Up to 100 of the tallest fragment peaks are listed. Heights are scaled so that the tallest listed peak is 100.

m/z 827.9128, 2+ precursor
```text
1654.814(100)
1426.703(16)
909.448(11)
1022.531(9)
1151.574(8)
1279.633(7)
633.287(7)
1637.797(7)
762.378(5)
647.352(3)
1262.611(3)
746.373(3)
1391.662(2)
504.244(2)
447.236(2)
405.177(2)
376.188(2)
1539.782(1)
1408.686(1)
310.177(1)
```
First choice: DIFQEIFDK[Lactyl]HYK - favoured
Observed mass: 1653.811 Da
Identified fragments:
mz,ion
310.177,y(2)
376.188,b(3)
405.177,FQE internal
447.236,y(3)
504.244,b(4)
633.287,b(5)
647.352,y(4)
746.373,b(6)
762.378,y(5)
909.448,y(6)
1022.531,y(7)
1151.574,y(8)
1262.611,y(9)-NH3
1279.633,y(9)
1408.686,y(10)-H2O
1426.703,y(10)
1539.782,y(11)
1654.814,prec

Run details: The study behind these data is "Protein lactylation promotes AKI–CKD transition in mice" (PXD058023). Sample from Mus musculus. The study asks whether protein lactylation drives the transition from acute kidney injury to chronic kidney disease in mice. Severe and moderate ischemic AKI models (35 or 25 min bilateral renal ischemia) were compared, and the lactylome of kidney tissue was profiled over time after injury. Experimental condition: material: kidney. The digestion used trypsin. MS instrument: timsTOF Pro. Fragment peaks have been charge-reduced to 1+ wherever their charge could be determined.